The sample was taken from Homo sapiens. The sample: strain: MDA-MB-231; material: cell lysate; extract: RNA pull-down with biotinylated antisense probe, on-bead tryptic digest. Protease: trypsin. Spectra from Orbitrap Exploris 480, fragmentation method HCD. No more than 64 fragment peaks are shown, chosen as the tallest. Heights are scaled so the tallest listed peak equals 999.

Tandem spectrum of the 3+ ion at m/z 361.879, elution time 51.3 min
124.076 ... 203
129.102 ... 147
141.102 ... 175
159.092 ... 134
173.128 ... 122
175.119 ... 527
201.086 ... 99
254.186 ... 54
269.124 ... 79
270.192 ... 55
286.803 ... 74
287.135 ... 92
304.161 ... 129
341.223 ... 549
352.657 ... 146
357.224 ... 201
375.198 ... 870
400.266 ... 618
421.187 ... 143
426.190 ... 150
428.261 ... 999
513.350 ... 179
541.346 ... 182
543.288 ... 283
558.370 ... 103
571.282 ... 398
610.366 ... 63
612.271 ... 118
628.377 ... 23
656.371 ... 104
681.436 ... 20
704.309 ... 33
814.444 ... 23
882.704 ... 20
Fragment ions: y1 (175.119), y2 (304.161), y3 (375.198), y5 (543.288), y6 (656.371), y8 (814.444), b2 (270.192), b3 (357.224), b4 (428.261), b5 (541.346), b6 (610.366), y2-17 (287.135), a4 (400.266), a5 (513.350), internal AE (201.086)
Candidate peptides:
#1 RISAIS(-h2o)VAER	70%
Precursor neutral mass: 1082.615 Da